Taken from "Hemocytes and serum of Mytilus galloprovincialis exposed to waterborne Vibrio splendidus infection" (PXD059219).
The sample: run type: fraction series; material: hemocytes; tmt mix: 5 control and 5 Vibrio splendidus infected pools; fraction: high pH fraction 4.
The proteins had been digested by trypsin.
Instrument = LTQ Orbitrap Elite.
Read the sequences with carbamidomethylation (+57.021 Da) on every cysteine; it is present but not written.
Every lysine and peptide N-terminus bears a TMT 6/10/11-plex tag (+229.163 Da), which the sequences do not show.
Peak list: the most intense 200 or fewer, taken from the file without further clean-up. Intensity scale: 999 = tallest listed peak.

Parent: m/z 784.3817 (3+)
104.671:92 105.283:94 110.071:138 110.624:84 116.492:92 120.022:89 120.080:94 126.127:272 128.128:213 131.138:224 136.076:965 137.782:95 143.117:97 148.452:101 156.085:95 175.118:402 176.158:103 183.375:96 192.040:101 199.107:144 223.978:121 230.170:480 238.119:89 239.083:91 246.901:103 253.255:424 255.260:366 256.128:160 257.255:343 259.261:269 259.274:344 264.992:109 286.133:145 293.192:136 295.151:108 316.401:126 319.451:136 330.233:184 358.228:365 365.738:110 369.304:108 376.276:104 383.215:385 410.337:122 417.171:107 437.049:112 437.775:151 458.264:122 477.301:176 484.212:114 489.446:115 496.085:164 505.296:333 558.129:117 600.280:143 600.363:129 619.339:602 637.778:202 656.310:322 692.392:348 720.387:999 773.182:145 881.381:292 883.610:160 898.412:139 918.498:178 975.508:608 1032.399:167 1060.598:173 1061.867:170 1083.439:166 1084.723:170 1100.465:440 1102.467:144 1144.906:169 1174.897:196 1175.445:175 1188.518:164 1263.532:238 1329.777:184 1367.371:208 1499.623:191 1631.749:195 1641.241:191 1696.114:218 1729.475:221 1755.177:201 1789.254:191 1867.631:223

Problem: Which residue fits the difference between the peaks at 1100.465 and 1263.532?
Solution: Gap of 163.067 observed, consistent with residue mass 163.063 for tyrosine (Y).

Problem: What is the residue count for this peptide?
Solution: The peptide has 19 residues.

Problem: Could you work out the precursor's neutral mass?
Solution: Neutral mass: 2350.123 Da; formula: (m/z − 1.00728) × 3.

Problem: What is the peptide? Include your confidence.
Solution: QFNTPTGLYSDQNASDAHR (99%)

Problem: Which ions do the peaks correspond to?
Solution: imm H = 110.071, imm F = 120.080, reporter ion = 126.127, reporter ion = 128.128, reporter ion = 131.138, imm Y = 136.076, y_1 = 175.118, int TP = 199.107, whole tag = 230.170, int PTG-H2O = 238.119, int PTG = 256.128, y_2-NH3 = 295.151, a_1 = 330.233, b_1 = 358.228, y_3 = 383.215, a_2 = 477.301, b_2 = 505.296, b_3 = 619.339, y_6 = 656.310, a_4 = 692.392, b_4 = 720.387, y_8-NH3 = 881.381, y_8 = 898.412, b_7 = 975.508, y_10-NH3 = 1083.439, y_10 = 1100.465, y_11 = 1263.532, y_15 = 1631.749

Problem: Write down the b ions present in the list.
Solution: b1, b2, b3, b4 and b7.

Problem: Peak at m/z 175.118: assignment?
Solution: The signal at m/z 175.118 corresponds to y_1, namely the last residue (R), charge 1+.